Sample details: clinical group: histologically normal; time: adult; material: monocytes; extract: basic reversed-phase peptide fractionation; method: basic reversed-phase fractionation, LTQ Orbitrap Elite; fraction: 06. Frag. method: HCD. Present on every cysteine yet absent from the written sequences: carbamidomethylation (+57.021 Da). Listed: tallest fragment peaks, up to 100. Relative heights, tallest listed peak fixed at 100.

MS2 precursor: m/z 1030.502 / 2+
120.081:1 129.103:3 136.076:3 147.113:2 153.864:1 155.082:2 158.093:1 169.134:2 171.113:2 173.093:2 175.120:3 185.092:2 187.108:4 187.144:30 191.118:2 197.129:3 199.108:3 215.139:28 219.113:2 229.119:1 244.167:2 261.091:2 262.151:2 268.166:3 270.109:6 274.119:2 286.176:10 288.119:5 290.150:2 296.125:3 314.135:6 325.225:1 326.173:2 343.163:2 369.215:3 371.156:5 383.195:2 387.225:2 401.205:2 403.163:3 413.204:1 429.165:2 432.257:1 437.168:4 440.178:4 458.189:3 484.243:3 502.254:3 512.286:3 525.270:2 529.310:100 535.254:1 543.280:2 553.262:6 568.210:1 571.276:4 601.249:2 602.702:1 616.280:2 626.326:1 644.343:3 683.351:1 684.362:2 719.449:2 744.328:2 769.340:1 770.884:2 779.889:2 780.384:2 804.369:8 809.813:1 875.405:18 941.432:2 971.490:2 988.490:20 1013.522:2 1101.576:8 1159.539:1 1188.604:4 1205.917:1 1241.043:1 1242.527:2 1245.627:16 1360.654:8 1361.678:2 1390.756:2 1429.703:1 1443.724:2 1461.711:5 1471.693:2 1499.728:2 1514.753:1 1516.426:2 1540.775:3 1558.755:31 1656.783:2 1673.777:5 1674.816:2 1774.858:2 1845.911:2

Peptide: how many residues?
The peptide has 20 residues.

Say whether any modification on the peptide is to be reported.
Modifications to report: none.

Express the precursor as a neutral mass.
Result 2058.989 Da; calc: (m/z − 1.00728) × 2.

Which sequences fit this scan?
TLATDPTDGSILACDPGLSR (prob. 99%)

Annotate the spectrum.
- y5, 529.31
- y15, 1558.76
- a2, 187.14
- b2, 215.14
- y9, 988.49
- y8, 875.41
- y12, 1245.63
- b3, 286.18
- y7, 804.37
- y13, 1360.65
- y10, 1101.58
- int TDP, 314.14
- int DPG, 270.11
- y14, 1461.71
- y16, 1673.78
- int PTDG, 371.16
- int ATD, 288.12
- y11, 1188.60
- int PTDGSI, 571.28
- b5, 502.25
- int PT, 199.11
- y6, 644.34
- y1, 175.12
- b2-H2O, 197.13
- int TDP-H2O, 296.13
- b4-H2O, 369.22
- y5-NH3, 512.29
- b5-H2O, 484.24
- b3-H2O, 268.17
- int PTDGS, 458.19
- y15++ 13C, 780.38
- int DPGL, 383.20
- b4, 387.23
- int LATD, 401.21
- int PG, 155.08
- int DPTD, 429.17
- int AT, 173.09
- y2, 262.15
- y15++, 779.89
- int GL, 171.11
- y4, 432.26
- y1-NH3, 158.09
- y6-H2O, 626.33

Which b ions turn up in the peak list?
b2, b3, b4 and b5.

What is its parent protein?
Integrin alpha-L (ITGAL, P20701), residues 98 to 117.

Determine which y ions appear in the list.
y1, y2, y4, y5, y6, y7, y8, y9, y10, y11, y12, y13, y14, y15 and y16.

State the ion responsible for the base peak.
m/z 529.310 is y5: the last 5 residues (PGLSR), charge 1+.